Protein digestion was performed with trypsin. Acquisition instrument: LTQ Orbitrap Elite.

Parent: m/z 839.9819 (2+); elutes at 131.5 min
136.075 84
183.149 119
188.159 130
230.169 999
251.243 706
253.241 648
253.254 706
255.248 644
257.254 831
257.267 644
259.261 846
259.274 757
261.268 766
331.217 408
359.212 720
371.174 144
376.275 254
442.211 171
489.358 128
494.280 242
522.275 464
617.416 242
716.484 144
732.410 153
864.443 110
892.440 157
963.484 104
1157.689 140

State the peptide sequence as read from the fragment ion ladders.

The precursor appears at m/z 839.9819 with charge 2+; its neutral mass is 1677.949 Da.

y ions in order from the C-terminus, measured from water plus a proton (19.018):
y1 376.275: +357.257 = K(+229.16)
y2 489.358: +113.083 = L/I
y3 617.416: +128.058 = Q
y4 716.484: +99.068 = V
y(n) 1157.689: +441.205 = an unread stretch
Last y ion to MH+: 521.27 = tentatively E + Y, after taking off the terminal +229.16, order unknown

Stepping through the b ions from the N-terminus, beginning from a proton (1.007):
b1 359.212: +358.205 = E with the terminal +229.16
b2 522.275: +163.063 = Y
b4 732.410: +210.135 = tentatively L/I + P, order unknown
b5 892.440: +160.030 = C(+57.02)
b6 963.484: +71.044 = A

Reading, N- to C-terminus: (+229.16)-EY{210.135}C(+57.02)AVQLK(+229.16) (unresolved stretches are given as masses). Each L may be isoleucine.

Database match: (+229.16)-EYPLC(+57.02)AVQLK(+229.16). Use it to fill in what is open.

PL weighs 210.137, for the gap of 210.135.
Calculated mass 1677.953 Da; observed 1677.949 Da.

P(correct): 0.99
Fragment assignments: [(376.275, "y1"), (489.358, "y2"), (617.416, "y3"), (716.484, "y4"), (1157.689, "y8"), (359.212, "b1"), (522.275, "b2"), (732.410, "b4"), (892.440, "b5"), (963.484, "b6"), (331.217, "a1"), (494.280, "a2"), (864.443, "a5"), (371.174, "internal PLC(+57.02)"), (442.211, "internal PLC(+57.02)A"), (136.075, "Y immonium"), (230.169, "tag ion")]